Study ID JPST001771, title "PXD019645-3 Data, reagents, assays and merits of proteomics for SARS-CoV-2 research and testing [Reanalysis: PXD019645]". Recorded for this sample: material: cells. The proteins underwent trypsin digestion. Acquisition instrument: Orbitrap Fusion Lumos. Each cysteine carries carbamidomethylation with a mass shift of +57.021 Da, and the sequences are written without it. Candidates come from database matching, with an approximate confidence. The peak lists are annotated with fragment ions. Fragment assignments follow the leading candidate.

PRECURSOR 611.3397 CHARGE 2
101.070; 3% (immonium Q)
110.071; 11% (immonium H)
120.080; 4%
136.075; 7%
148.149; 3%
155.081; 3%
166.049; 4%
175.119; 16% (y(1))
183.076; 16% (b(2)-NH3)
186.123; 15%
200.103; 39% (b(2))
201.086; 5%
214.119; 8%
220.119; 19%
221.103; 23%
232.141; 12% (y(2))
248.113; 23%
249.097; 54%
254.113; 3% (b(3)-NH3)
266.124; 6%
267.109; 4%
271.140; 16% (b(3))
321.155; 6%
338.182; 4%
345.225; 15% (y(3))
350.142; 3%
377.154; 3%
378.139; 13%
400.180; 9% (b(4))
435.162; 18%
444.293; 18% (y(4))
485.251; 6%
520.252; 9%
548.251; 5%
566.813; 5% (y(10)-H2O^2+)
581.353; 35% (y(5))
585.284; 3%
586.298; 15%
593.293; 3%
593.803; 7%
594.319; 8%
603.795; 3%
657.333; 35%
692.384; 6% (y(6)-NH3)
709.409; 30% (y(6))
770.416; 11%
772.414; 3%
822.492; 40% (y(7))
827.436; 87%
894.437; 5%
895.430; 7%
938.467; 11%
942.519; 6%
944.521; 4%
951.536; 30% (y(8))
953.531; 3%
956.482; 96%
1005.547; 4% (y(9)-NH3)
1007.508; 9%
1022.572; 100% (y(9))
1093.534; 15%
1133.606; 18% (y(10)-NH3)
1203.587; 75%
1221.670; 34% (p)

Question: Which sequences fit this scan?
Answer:
  AQAELQHVLGR	99%